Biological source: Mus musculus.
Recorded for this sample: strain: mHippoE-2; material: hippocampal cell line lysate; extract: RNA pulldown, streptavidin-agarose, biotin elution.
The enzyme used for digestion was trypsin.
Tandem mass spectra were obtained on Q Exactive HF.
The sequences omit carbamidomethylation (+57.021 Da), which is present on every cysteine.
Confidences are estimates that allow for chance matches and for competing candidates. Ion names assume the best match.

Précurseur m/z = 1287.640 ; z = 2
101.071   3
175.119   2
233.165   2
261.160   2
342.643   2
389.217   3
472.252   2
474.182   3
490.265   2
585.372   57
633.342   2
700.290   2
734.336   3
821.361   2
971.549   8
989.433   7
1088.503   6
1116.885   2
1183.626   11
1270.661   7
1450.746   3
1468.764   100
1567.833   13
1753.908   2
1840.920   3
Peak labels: 175.12 = y1 +R | 585.37 = y5 | 971.55 = y9 | 1183.63 = y11 +PD | 1270.66 = y12 +S | 1468.76 = y14 +PT | 1567.83 = y15 +V | 1753.91 = y16 +W | 261.16 = b2 +FL | 389.22 = b3 +Q | 490.27 = b4 +T | 734.34 = b6 +ED | 821.36 = b7 +S | 1450.75 = y14-H2O | 472.25 = b4-H2O | 989.43 = b8-H2O | 1088.50 = b9-H2O | 233.17 = a2 | 474.18 = internal-QTED | 101.07 = imm(Q)
Interpretation: FLQTEDSWVPTSPDTGLDPLTVR
Estimated probability: 0.99
Modifications: none; Elemental formula: C115H176N28O39; Calculated mass: 2573.2649 Da; Protein: Ribonuclease P protein subunit p25-like protein (Rpp25l, Q99JH1); Location: 89-111; Observed mass: 2573.265 Da; Residues whose order the peaks leave open: F1-L2, E5-D6, P10-T11, P13-D14, T15-D18, P19-V22